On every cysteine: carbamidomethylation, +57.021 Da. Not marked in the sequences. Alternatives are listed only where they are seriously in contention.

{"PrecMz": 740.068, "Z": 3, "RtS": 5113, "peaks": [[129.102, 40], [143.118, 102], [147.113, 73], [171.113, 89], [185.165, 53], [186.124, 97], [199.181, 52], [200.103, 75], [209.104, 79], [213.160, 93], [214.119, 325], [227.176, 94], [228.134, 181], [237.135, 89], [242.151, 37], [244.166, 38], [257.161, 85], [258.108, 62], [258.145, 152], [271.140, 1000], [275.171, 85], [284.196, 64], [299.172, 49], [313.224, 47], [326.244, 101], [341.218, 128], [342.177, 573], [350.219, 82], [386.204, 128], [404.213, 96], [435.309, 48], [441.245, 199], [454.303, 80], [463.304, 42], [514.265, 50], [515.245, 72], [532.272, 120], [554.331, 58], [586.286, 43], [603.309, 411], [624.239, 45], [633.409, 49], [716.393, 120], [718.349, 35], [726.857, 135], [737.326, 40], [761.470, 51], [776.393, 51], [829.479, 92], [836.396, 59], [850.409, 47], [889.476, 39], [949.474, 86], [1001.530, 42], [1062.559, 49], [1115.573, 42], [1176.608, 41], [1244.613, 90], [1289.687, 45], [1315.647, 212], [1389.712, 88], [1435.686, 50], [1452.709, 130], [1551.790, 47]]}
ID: (+43.01)-GLGAVILVHAENGDLIAQEQK
Probability correct: 0.99
Modified residues: carbamylation on the N-terminus | Calculated monoisotopic mass: 2217.1753 Da | Matched intensity: 89% | Backbone bonds with an ion: 18 of 20 | From protein: Dihydropyrimidinase-related protein 1 (CRMP1, Q14194) | Position in protein: 190-210 | Taxon: Homo sapiens | Neutral mass: 2217.182 Da | Residues whose order the peaks leave open: G1-L2, G13-D14
Assignments: 147.113 y1 +K, 275.171 y2 +Q, 404.213 y3 +E, 532.272 y4 +Q, 603.309 y5 +A, 716.393 y6 +I, 829.479 y7 +L, 1001.530 y9 +GD, 1115.573 y10 +N, 1244.613 y11 +E, 1315.647 y12 +A, 1452.709 y13 +H, 726.857 y13(2+), 1551.790 y14 +V, 776.393 y14(2+), 889.476 y16(2+) +IL, 214.119 b2 +(+43.01)-GL, 271.140 b3 +G, 342.177 b4 +A, 441.245 b5 +V, 554.331 b6 +I, 1389.712 b14, 129.102 y1-H2O, 257.161 y2-H2O, 258.145 y2-NH3, 386.204 y3-H2O, 514.265 y4-H2O, 515.245 y4-NH3, 586.286 y5-NH3, 1435.686 y13-NH3, 718.349 y13-NH3(2+), 186.124 a2, 143.118 int. LG-CO, 171.113 int. LG, 185.165 int. VI-CO, 199.181 int. IL-CO, 200.103 int. AQ, 209.104 int. HA, 213.160 int. VI, 227.176 int. IL, 228.134 int. GAV, 237.135 int. VH, 242.151 int. LGA, 258.108 int. QE, 284.196 int. AVI, 326.244 int. VIL, 341.218 int. LGAV, 350.219 int. LVH, 463.304 int. ILVH

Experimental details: Species: Homo sapiens. The sample: clinical group: histologically normal; time: fetal; material: brain; extract: basic reversed-phase peptide fractionation; method: basic reversed-phase fractionation, LTQ Orbitrap Elite; fraction: 19. The proteins underwent trypsin digestion. Fragment ions were generated by HCD.